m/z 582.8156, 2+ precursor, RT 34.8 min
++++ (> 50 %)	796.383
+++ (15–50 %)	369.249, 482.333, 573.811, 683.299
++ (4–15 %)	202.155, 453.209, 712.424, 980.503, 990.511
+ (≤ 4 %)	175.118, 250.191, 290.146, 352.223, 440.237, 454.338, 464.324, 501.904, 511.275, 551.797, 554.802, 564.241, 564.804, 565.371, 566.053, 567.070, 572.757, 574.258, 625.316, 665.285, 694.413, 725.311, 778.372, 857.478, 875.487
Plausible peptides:
- K(prop)K(prop)LTEYDR (0.70)
- (prop)-KK(prop)LTEYDR (0.20)
The doubt is over which residue is modified.
Neutral mass: 1163.617 Da
Peaks accounted for for the leading candidate:
796.383	y6
683.299	y5
369.249	b2
482.333	b3
573.811	precursor-H2O²⁺
453.209	y3
990.511	b7
980.503	y7
712.424	b5
564.241	y4-H2O
778.372	y6-H2O
352.223	b2-NH3
694.413	b5-H2O
290.146	y2
175.118	y1
565.371	b4-H2O
875.487	b6
464.324	b3-H2O
454.338	a3
665.285	y5-H2O
857.478	b6-H2O

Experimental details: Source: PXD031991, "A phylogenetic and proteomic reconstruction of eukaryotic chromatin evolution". Sample details: organism: Acanthamoeba castellanii; extract: acid-extracted histones. The digestion used trypsin. Instrument = Orbitrap Fusion Lumos; fragmentation = CID.